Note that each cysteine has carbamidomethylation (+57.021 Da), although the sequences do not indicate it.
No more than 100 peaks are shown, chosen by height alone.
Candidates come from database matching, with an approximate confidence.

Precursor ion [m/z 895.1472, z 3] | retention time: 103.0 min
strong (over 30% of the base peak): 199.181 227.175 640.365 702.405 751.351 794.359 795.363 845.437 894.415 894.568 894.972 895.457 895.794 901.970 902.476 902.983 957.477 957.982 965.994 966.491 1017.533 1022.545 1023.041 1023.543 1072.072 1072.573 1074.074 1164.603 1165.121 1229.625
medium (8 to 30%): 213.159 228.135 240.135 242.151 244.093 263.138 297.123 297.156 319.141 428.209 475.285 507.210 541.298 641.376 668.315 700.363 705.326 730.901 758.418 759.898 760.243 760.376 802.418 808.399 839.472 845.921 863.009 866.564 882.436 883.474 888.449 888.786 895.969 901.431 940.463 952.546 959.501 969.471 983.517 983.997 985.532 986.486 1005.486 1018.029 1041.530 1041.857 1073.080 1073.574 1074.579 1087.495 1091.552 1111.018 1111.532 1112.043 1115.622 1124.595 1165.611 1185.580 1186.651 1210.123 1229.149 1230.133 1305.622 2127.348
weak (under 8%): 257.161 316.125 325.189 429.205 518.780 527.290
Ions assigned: 475.285: y4, 702.405: y6, 839.472: y7, 952.546: y8, 1115.622: y9, 1186.651: y10, 845.437: y15++, 901.970: y16++, 965.994: y17++, 1022.545: y18++, 1072.072: y19++, 1164.603: y21++, 1229.149: y22++, 227.175: b2, 541.298: b5, 640.365: b6, 257.161: y2-H2O, 957.477: y17-NH3++, 199.181: a2, 902.476: y16++ isotope, 902.983: y16++ 2nd isotope, 957.982: y17-NH3++ isotope, 966.491: y17++ isotope, 1023.041: y18++ isotope, 1023.543: y18++ 2nd isotope, 1072.573: y19++ isotope, 1073.080: y19++ 2nd isotope, 1073.574: y19++ 3rd isotope
Suggested sequence: LLEGQVIQLEDGTTAYIHQVTVQK (high, 99%)
Modified residues: none | Calculated monoisotopic mass: 2682.4228 Da | Precursor error: -1.1 ppm | Intensity explained: 43% | Cleavages seen: 13 of 23 | Source protein: Zinc finger protein 76 (ZNF76, P36508) | Location: 28-51 | Measured neutral mass: 2682.420 Da

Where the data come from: Sample: Homo sapiens. Digestion was done with trypsin. Fragmentation by HCD.